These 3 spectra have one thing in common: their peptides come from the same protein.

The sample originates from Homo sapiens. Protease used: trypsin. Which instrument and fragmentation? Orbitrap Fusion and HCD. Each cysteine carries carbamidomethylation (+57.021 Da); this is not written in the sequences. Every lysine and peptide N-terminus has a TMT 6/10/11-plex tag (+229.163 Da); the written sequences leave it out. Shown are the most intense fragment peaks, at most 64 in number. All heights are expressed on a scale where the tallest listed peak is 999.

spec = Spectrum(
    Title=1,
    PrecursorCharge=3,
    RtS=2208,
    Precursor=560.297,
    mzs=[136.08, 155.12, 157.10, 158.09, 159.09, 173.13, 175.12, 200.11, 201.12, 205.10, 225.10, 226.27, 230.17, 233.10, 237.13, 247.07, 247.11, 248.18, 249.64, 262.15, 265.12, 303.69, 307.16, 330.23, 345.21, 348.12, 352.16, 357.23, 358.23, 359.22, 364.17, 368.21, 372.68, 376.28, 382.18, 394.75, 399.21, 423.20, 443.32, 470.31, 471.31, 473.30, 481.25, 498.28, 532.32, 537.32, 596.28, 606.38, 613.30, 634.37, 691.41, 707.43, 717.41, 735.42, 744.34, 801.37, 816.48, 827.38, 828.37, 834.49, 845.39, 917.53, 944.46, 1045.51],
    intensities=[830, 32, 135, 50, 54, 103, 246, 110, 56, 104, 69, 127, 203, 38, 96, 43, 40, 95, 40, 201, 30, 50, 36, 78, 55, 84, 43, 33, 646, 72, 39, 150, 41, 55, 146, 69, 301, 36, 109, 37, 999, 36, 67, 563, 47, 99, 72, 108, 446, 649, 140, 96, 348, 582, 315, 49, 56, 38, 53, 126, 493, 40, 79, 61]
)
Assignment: QLYTVTMDVHSR
Assignment confidence: 0.99
Could also be: n/a
Ions assigned: 136.08 Imm-Y, 158.09 y1-NH3, 173.13 int TV-CO, 175.12 y1, 200.11 y3^2+, 201.12 int TV, 205.10 int TM-CO, 225.10 int HS, 230.17 cleaved tag, 233.10 int TM, 237.13 int VH, 247.07 int MD, 247.11 int YT-H2O, 249.64 y4^2+, 262.15 y2, 265.12 int YT, 307.16 y5^2+, 330.23 a1, 348.12 int TMD, 352.16 int DVH, 358.23 b1, 372.68 y6^2+, 382.18 y3-NH3, 399.21 y3, 423.20 y7^2+, 443.32 a2, 471.31 b2, 481.25 y4-NH3, 498.28 y4, 596.28 y5-NH3, 606.38 a3, 613.30 y5, 634.37 b3, 707.43 a4, 717.41 b4-H2O, 735.42 b4, 744.34 y6, 816.48 b5-H2O, 827.38 y7-H2O, 828.37 y7-NH3, 834.49 b5, 845.39 y7, 917.53 b6-H2O, 944.46 y8, 1045.51 y9

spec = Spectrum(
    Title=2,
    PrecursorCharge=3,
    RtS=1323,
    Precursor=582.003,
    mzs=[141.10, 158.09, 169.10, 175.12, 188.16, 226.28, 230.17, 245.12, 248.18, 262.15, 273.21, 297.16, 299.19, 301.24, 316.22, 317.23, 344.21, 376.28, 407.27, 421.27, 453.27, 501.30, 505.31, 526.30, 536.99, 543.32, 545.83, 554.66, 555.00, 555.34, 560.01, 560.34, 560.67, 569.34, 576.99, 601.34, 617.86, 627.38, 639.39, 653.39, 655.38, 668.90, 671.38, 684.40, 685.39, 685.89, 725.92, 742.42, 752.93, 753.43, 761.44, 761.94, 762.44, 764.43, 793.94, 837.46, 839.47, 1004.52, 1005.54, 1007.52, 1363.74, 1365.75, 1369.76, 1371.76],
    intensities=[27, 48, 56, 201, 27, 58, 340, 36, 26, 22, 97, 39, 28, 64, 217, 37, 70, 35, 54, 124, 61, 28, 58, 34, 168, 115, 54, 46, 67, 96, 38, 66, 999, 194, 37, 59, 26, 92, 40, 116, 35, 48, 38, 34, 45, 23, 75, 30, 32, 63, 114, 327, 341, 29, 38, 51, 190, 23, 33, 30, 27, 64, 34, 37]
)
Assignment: NM[Oxidation]GKPAQPALSR
Assignment confidence: 0.99
Could also be: n/a
Ions assigned: 158.09 y1-NH3, 175.12 y1, 230.17 cleaved tag, 245.12 y2-NH3, 262.15 y2, 297.16 int PAQ, 316.22 a1, 344.21 b1, 453.27 b4^2+, 526.30 y5-NH3, 543.32 y5, 560.67 p-CH4SO^3+, 601.34 b7^2+, 627.38 y10^2+, 671.38 y6, 742.42 y7, 839.47 y8, 1369.76 b9

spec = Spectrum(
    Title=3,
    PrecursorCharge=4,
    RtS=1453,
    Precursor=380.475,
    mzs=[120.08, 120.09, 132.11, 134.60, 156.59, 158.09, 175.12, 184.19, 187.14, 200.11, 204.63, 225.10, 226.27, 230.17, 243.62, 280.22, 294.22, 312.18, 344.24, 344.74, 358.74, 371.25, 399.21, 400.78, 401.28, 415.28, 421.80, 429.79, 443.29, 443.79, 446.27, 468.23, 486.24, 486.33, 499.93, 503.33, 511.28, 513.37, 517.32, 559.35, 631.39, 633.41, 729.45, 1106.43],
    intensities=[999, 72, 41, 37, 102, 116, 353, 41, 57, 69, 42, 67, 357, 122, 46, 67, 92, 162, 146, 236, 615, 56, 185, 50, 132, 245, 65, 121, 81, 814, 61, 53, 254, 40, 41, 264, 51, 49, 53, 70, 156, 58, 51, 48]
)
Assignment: KELGFSSHR
Assignment confidence: 0.99
Could also be: n/a
Ions assigned: 120.08 Imm-F, 156.59 y2^2+, 158.09 y1-NH3, 175.12 y1, 200.11 y3^2+, 225.10 int SH, 230.17 cleaved tag, 243.62 y4^2+, 294.22 b1^2+, 312.18 y2, 358.74 b2^2+, 399.21 y3, 415.28 b3^2+, 443.79 b4^2+, 468.23 y4-H2O, 486.24 y4

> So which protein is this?
RNA cytidine acetyltransferase (NAT10, Q9H0A0).

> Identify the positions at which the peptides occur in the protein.
KELGFSSHR (61-69), QLYTVTMDVHSR (159-170), NMGKPAQPALSR (799-810).

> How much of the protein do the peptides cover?
Of 1025 residues, they cover 33 (3%).